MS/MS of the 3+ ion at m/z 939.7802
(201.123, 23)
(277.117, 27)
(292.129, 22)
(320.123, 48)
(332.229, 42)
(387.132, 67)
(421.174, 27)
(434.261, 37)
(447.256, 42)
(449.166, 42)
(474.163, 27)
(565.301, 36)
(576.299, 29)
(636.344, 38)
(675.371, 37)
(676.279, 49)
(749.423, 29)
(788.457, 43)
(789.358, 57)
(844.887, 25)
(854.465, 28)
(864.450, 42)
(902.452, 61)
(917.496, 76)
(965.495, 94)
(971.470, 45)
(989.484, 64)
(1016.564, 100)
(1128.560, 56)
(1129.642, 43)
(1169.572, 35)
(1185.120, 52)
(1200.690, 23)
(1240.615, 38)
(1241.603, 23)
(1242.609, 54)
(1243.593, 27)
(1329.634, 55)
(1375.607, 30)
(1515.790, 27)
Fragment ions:
y4	434.261
y5 +M	565.301
y6 +A	636.344
y7 +L	749.423
y8 +D	864.450
y9 +T	965.495
y10 +Y	1128.560
y11 +N	1242.609
y12 +S	1329.634
b5	676.279
b7 +IL	902.452
b8 +S	989.484
b11 +PC[Propionamide]D	1375.607
b8-18	971.470
internal LS	201.123
internal PC[Propionamide]D	387.132
internal SPC[Propionamide]D	474.163
Best hit: NFNYHILSPC[Propionamide]DLSNYTDLAMSTVK - medium
Neutral mass: 2816.319 Da

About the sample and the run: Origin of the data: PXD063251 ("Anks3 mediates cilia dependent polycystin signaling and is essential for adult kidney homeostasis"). The sample originates from Mus musculus. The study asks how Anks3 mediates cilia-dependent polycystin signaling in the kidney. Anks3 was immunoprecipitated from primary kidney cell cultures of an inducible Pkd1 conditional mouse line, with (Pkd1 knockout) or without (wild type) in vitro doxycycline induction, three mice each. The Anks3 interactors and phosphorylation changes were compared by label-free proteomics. Sample conditions: strain: Pkd1 flox/flox; Pax8rtTA; TetOCre; material: primary kidney cell culture; extract: anti-Anks3 immunoprecipitate, 75 kDa gel band. Peptides were produced with trypsin as the protease. Spectrometer: Q Exactive Plus.